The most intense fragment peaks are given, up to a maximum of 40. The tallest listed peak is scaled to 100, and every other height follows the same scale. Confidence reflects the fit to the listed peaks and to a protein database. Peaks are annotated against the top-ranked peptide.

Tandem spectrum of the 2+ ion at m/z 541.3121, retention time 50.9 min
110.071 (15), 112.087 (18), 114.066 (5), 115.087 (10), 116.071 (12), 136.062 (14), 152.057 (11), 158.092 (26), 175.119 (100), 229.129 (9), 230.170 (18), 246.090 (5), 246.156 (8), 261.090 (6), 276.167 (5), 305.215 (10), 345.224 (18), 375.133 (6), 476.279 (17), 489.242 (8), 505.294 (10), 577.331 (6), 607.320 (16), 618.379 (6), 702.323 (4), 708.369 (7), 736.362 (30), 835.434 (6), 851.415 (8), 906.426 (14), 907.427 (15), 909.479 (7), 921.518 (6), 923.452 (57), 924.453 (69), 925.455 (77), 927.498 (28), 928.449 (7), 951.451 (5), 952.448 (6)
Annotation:
ion	m/z
Imm-R-NH3	112.087
y1-NH3+	158.092
y1+	175.119
y2+	276.167
cleaved tag	305.215
b2+	505.294
y5+	577.331
b3+	618.379
Likeliest peptide: [TMTpro]-AEISTTR (confidence 95%)
Modified residues: a TMTpro tag on the N-terminus; Matched intensity: 26%; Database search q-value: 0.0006; From protein: Protein WWC2 (WWC2, Q6AWC2); Protein positions: 166-172; Protein's organism: Homo sapiens; Observed mass: 1080.610 Da; Order taken from the database: A1-E2, S4-T5

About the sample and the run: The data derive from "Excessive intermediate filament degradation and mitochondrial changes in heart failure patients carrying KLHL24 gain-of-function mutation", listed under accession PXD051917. Organism(s): Homo sapiens. Proteins were cut into peptides with trypsin. MS instrument: Orbitrap Exploris 480 | fragmentation: HCD.